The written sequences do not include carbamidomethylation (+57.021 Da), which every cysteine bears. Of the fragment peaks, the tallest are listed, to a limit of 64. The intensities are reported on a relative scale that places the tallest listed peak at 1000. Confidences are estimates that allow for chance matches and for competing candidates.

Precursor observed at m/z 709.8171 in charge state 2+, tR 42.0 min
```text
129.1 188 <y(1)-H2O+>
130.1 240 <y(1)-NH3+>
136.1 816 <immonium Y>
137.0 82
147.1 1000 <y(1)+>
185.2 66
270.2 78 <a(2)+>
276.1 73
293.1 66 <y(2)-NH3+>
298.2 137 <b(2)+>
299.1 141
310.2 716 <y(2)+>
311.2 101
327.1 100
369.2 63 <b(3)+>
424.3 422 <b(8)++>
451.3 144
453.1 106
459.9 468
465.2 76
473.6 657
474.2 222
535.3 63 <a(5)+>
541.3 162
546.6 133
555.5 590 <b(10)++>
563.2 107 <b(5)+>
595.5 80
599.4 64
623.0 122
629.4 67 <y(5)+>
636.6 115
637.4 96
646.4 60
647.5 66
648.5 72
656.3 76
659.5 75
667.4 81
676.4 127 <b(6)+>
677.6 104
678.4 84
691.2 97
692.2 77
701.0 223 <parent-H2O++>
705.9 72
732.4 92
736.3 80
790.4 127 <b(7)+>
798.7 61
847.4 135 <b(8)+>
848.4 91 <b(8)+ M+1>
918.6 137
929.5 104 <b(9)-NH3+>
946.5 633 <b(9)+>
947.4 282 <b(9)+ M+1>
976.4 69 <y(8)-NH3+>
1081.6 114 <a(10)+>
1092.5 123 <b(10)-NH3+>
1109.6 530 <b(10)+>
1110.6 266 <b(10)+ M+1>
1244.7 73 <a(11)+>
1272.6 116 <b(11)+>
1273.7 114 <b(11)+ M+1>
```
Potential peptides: {"CHAGHLNGVYYQ": "99%"}
Elemental formula: C62H87N19O18S
Monoisotopic mass: 1417.6197 Da
Precursor mass error: -0.1 ppm
Intensity explained: 64%
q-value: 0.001
Protein match: Fibrinogen gamma chain (FGG, P02679)
Location: 365-376
Species: Homo sapiens

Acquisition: The sample originates from Homo sapiens. Recorded for this sample: material: neuron-derived exosomes from blood plasma; clinical group: Parkinson disease; extract: L1CAM immunocapture, S-trap tryptic digest. The proteins were cleaved with trypsin. Run on Orbitrap Fusion, fragmented with HCD. Expect fragment mass errors of up to 0.5 m/z.